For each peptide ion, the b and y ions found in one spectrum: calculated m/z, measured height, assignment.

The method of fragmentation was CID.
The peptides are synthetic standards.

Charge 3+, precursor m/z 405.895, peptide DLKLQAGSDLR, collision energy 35
    494.28 [100%] = y9²⁺
    288.20 [28%] = y2
    229.12 [21%] = b2
    547.28 [20%] = y5
    335.20 [19%] = b6²⁺
    299.68 [15%] = b5²⁺
    490.26 [14%] = y4
    618.32 [12%] = y6
    363.71 [11%] = b7²⁺
    464.74 [10%] = b9²⁺
    598.36 [10%] = b5
    274.15 [8%] = y5²⁺
    669.39 [6%] = b6
    309.66 [5%] = y6²⁺
    430.24 [4%] = y8²⁺
    245.63 [3%] = y4²⁺
    202.12 [3%] = y3²⁺
    470.30 [2%] = b4
    357.21 [1%] = b3
    550.82 [1%] = y10²⁺
    726.41 [1%] = b7
    175.12 [1%] = y1
    521.28 [1%] = b10²⁺
    235.65 [1%] = b4²⁺
    813.45 [1%] = b8
    859.46 [1%] = y8
    928.47 [1%] = b9
    746.38 [1%] = y7
    179.11 [1%] = b3²⁺

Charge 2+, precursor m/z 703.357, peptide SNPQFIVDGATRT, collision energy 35
    602.82 [100%] = y11²⁺
    643.83 [63%] = b12²⁺
    620.30 [15%] = y6
    832.45 [15%] = y8
    719.37 [14%] = y7
    505.27 [14%] = y5
    979.52 [10%] = y9
    786.41 [9%] = b7
    687.35 [8%] = b6
    901.44 [7%] = b8
    574.26 [6%] = b5
    1204.63 [5%] = y11
    377.21 [5%] = y3
    1029.50 [4%] = b10
    1130.55 [3%] = b11
    427.19 [2%] = b4
    276.17 [2%] = y2
    958.46 [1%] = b9
    448.25 [1%] = y4
    1107.58 [1%] = y10
    202.08 [1%] = b2
    1286.65 [1%] = b12
    360.19 [1%] = y7²⁺
    299.14 [1%] = b3

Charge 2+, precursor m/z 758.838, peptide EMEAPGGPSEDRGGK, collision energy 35
    1056.51 [100%] = y11
    528.76 [69%] = y11²⁺
    564.28 [44%] = y12²⁺
    461.17 [23%] = b4
    694.32 [21%] = y14²⁺
    417.26 [19%] = y4
    628.80 [12%] = y13²⁺
    845.41 [12%] = y8
    959.45 [10%] = y10
    532.28 [9%] = y5
    902.43 [9%] = y9
    661.33 [8%] = y6
    1127.54 [7%] = y12
    1100.42 [6%] = b11
    390.13 [6%] = b3
    672.27 [4%] = b7
    451.72 [4%] = y9²⁺
    261.09 [3%] = b2
    261.16 [3%] = y3
    480.23 [3%] = y10²⁺
    1256.52 [3%] = b12
    1256.59 [3%] = y13
    1370.56 [3%] = b14
    685.79 [3%] = b14²⁺
    985.39 [3%] = b10
    423.21 [2%] = y8²⁺
    748.36 [2%] = y7
    856.35 [1%] = b9
    615.24 [1%] = b6
    657.27 [1%] = b13²⁺
    1313.54 [1%] = b13
    558.22 [1%] = b5
    769.32 [1%] = b8
    1387.63 [1%] = y14

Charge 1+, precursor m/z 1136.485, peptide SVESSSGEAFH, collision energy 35
    821.34 [100%] = y8
    981.42 [66%] = b10
    950.39 [59%] = y9
    834.35 [56%] = b9
    647.28 [41%] = y6
    734.31 [34%] = y7
    560.25 [30%] = y5
    374.18 [19%] = y3
    763.31 [19%] = b8
    503.22 [8%] = y4
    577.25 [6%] = b6
    1049.45 [4%] = y10
    634.27 [3%] = b7
    403.18 [3%] = b4
    490.21 [2%] = b5

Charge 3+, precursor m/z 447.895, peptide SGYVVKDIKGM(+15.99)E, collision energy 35
    708.32 [100%] = y6
    480.21 [84%] = y4
    407.19 [76%] = b4
    749.38 [59%] = b7
    145.06 [59%] = b2
    506.26 [55%] = b5
    593.30 [38%] = y5
    148.06 [28%] = y1
    375.20 [21%] = b7²⁺
    352.12 [20%] = y3
    862.47 [19%] = b8
    836.42 [17%] = y7
    495.78 [12%] = b9²⁺
    354.67 [12%] = y6²⁺
    297.15 [10%] = y5²⁺
    524.30 [7%] = b10²⁺
    935.49 [6%] = y8
    634.36 [5%] = b6
    431.74 [4%] = b8²⁺
    308.12 [4%] = b3
    240.61 [2%] = y4²⁺
    317.68 [1%] = b6²⁺
    990.56 [1%] = b9
    1047.58 [1%] = b10
    1034.56 [1%] = y9

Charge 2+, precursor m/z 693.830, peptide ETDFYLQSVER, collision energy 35
    731.40 [100%] = y6
    490.26 [97%] = y4
    618.32 [80%] = y5
    894.47 [71%] = y7
    656.26 [18%] = b5
    304.16 [17%] = y2
    769.34 [17%] = b6
    897.40 [16%] = b7
    1156.56 [12%] = y9
    403.23 [12%] = y3
    1041.54 [11%] = y8
    493.19 [7%] = b4
    1212.54 [4%] = b10
    346.12 [4%] = b3
    984.43 [4%] = b8
    578.79 [4%] = y9²⁺
    521.27 [3%] = y8²⁺
    1083.50 [3%] = b9
    629.31 [2%] = y10²⁺
    231.10 [1%] = b2
    1257.61 [1%] = y10
    366.21 [1%] = y6²⁺

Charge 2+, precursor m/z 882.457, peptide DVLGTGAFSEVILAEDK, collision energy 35
    775.41 [100%] = y15²⁺
    1150.60 [95%] = y10
    1003.53 [80%] = y9
    1278.66 [74%] = y12
    575.30 [55%] = y5
    462.22 [46%] = y4
    1436.73 [41%] = y14
    688.39 [38%] = y6
    1302.69 [35%] = b13
    1189.61 [30%] = b12
    1221.64 [27%] = y11
    916.50 [23%] = y8
    787.46 [22%] = y7
    1373.73 [22%] = b14
    1379.71 [19%] = y13
    718.87 [19%] = y14²⁺
    391.18 [18%] = y3
    761.38 [17%] = b8
    1076.53 [17%] = b11
    614.31 [12%] = b7
    1502.77 [11%] = b15
    486.26 [10%] = b5
    848.41 [7%] = b9
    977.46 [7%] = b10
    262.14 [7%] = y2
    328.19 [5%] = b3
    385.21 [4%] = b4
    543.28 [3%] = b6
    690.36 [3%] = y13²⁺
    1617.80 [3%] = b16
    1549.81 [3%] = y15
    824.94 [1%] = y16²⁺
    502.27 [1%] = y9²⁺
    639.83 [1%] = y12²⁺
    611.32 [1%] = y11²⁺

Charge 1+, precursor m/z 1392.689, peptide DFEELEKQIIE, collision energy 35
    1132.55 [100%] = b9
    1245.64 [95%] = b10
    1019.47 [66%] = b8
    1001.55 [40%] = y8
    763.31 [35%] = b6
    1277.66 [17%] = y10
    634.27 [14%] = b5
    891.41 [12%] = b7
    630.38 [10%] = y5
    1130.59 [7%] = y9
    521.19 [6%] = b4
    759.42 [5%] = y6
    872.51 [4%] = y7
    502.29 [1%] = y4
    392.15 [1%] = b3